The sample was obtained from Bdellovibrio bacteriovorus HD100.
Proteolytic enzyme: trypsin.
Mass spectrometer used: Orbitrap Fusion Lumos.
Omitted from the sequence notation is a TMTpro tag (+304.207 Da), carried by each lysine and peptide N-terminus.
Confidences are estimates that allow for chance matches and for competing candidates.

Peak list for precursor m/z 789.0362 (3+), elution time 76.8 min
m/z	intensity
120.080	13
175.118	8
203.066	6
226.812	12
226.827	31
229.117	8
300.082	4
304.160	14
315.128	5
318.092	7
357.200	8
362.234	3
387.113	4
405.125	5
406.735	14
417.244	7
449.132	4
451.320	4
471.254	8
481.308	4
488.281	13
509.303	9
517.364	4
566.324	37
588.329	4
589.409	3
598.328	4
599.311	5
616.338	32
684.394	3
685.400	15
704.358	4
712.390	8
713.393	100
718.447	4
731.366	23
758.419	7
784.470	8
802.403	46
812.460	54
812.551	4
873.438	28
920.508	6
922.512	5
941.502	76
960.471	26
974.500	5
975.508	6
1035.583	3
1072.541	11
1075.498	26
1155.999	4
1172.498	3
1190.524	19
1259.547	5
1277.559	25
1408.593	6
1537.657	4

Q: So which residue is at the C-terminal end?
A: R = arginine.

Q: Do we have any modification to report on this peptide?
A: Yes. Present: oxidation on M7.

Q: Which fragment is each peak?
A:
mz,ion
175.118,y1 +R
304.160,y2 +E
417.244,y3 +I
488.281,y4 +A
616.338,y5 +Q
731.366,y6 +D
802.403,y7 +A
873.438,y8 +A
960.471,y9 +S
1075.498,y10 +D
1190.524,y11 +D
1277.559,y12 +S
362.234,b1 +G
509.303,b2 +F
566.324,b3 +G
713.393,b4 +F
812.460,b5 +V
941.502,b6 +E
471.254,y4-NH3
598.328,y5-H2O
599.311,y5-NH3
1259.547,y12-H2O
481.308,a2
685.400,a4
784.470,a5
203.066,internal-SD
229.117,internal-VE
300.082,internal-SDD-H2O
315.128,internal-ADQ
318.092,internal-SDD
405.125,internal-SDDS
120.080,immonium F

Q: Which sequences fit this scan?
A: GFGFVEM(+15.99)SDDSAADQAIER
Reliability: confident
Runners-up: none found

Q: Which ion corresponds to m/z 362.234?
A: The peak at m/z 362.234 comes from b1, that is, the first residue (G), charge 1+.